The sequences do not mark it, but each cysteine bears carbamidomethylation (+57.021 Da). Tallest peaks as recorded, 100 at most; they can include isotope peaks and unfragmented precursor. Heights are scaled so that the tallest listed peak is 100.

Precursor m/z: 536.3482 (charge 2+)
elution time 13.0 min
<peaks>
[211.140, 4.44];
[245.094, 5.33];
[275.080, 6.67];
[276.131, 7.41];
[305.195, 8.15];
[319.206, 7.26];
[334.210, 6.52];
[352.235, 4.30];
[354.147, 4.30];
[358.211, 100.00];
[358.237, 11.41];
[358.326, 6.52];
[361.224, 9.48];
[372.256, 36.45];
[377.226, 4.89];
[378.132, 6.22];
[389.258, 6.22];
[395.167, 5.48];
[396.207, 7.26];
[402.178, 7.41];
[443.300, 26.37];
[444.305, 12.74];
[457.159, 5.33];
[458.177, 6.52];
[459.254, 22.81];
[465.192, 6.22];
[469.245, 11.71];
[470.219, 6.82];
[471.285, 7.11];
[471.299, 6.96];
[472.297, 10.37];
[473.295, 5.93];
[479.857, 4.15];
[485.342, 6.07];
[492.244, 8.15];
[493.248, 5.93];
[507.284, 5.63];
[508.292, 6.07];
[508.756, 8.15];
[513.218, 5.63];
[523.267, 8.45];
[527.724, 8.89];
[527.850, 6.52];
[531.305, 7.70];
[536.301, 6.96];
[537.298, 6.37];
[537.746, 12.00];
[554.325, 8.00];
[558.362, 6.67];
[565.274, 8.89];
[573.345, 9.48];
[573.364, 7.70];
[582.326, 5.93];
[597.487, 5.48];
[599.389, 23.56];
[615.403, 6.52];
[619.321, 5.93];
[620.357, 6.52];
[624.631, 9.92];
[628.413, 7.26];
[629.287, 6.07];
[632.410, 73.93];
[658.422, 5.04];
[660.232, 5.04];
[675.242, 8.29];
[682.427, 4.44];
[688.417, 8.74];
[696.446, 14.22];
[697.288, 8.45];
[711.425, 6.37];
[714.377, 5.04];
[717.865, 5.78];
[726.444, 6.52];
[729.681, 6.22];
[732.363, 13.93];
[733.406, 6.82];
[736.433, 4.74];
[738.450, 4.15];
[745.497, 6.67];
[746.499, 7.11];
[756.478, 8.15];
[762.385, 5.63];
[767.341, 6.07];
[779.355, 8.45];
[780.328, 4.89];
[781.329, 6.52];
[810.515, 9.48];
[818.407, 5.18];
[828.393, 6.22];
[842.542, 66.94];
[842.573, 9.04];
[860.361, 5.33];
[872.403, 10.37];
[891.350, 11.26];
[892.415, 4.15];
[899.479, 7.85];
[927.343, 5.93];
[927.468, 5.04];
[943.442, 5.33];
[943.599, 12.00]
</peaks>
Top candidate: KTPIFIKPK
Estimated probability: 95%
Mods: none
Monoisotopic mass: 1070.6852 Da
Precursor error: -3.1 ppm
Intensity explained: 37%
Bonds covered: 6 of 8
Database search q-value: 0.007
Stretches of unproven order: K7-K9
Peak identities: 372.26 y3, 485.34 y4, 632.41 y5, 745.50 y6, 842.54 y7, 943.60 y8, 472.30 y8++, 682.43 b6-H2O, 810.52 b7-H2O, 358.21 internal PIF, 459.25 internal TPIF, 599.39 internal PIFIK

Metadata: Proteins were subjected to digestion with trypsin. For these measurements the instrument was timsTOF Pro.